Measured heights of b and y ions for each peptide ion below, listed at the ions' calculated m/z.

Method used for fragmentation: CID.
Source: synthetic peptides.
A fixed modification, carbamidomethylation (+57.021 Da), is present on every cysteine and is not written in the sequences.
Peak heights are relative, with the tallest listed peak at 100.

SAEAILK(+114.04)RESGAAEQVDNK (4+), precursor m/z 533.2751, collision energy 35
159.0764=7% <b2>
238.1292=4% <y4++>
261.1557=17% <y2>
288.1190=5% <b3>
302.1585=13% <y5++>
359.1561=9% <b4>
366.6798=9% <y6++>
371.5401=3% <b9+++>
376.1827=56% <y3>
400.5508=2% <b10+++>
402.1983=12% <y7++>
414.2347=2% <b7++>
419.5580=4% <b11+++>
437.7169=4% <y8++>
443.2370=4% <b12+++>
466.2276=2% <y9++>
466.9160=23% <b13+++>
472.2402=12% <b5>
475.2511=86% <y4>
492.2853=6% <b8++>
509.7436=100% <y10++>
515.9254=14% <y13+++>
552.6165=84% <b15+++>
556.8066=4% <b9++>
574.2650=2% <y11++>
585.3243=19% <b6>
591.3148=4% <y15+++>
600.3226=4% <b10++>
603.3097=45% <y5>
614.9938=17% <y16+++>
623.9816=9% <b17+++>
628.8333=8% <b11++>
652.3155=52% <y12++>
658.0080=62% <y17+++>
661.9958=9% <b18+++>
664.3519=21% <b12++>
681.6870=4% <y18+++>
699.8704=34% <b13++>
732.3522=9% <y6>
764.3917=45% <b14++>
773.3844=20% <y13++>
803.3893=2% <y7>
827.4622=2% <b7>
828.4210=42% <b15++>
829.9265=11% <y14++>
877.9552=2% <b16++>
886.4685=3% <y15++>
921.9871=3% <y16++>
931.4479=1% <y9>
986.5084=1% <y17++>

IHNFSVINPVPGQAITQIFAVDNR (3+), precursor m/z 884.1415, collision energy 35
289.1619=9% <y2>
404.1888=21% <y3>
406.2267=1% <b7++>
463.2481=2% <b8++>
481.7563=1% <y8++>
503.2572=14% <y4>
512.2616=11% <b4>
561.3087=10% <b10++>
574.2944=26% <y5>
609.8351=1% <b11++>
688.3701=2% <y12++>
698.3621=7% <b6>
702.3751=3% <b13++>
721.3628=39% <y6>
737.8937=14% <b14++>
765.4072=100% <y14++>
794.4357=14% <b15++>
811.4461=18% <b7>
814.9414=1% <y15++>
834.4468=15% <y7>
844.9596=10% <b16++>
863.4678=16% <y16++>
908.9888=16% <b17++>
920.4892=15% <y17++>
925.4890=28% <b8>
962.5054=11% <y8>
965.5309=36% <b18++>
977.0312=3% <y18++>
1022.5418=2% <b9>
1026.5654=4% <y19++>
1039.0651=30% <b19++>
1063.5531=23% <y9>
1070.0814=2% <y20++>
1074.5836=26% <b20++>
1121.6102=53% <b10>
1124.1179=33% <b21++>
1176.6372=9% <y10>
1181.6313=10% <b22++>
1200.6372=2% <y22++>
1238.6528=3% <b23++>
1247.6743=4% <y11>
1275.6844=1% <b12>
1529.8070=31% <y14>
1587.8641=1% <b15>

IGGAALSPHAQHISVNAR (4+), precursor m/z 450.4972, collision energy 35
171.1128=5% <b2>
299.1714=1% <b4>
330.1954=2% <y6++>
370.2085=3% <b5>
410.5548=3% <y11+++>
418.5632=4% <b13+++>
439.5655=2% <y12+++>
459.2674=2% <y4>
477.2601=8% <y13+++>
500.9392=15% <y14+++>
524.6182=5% <y15+++>
542.2900=1% <b17+++>
543.6254=52% <y16+++>
546.2994=7% <y5>
562.6325=100% <y17+++>
566.8021=2% <y10++>
570.7991=7% <b12++>
615.3286=5% <y11++>
659.3835=15% <y6>
715.3866=7% <y13++>
750.9052=3% <y14++>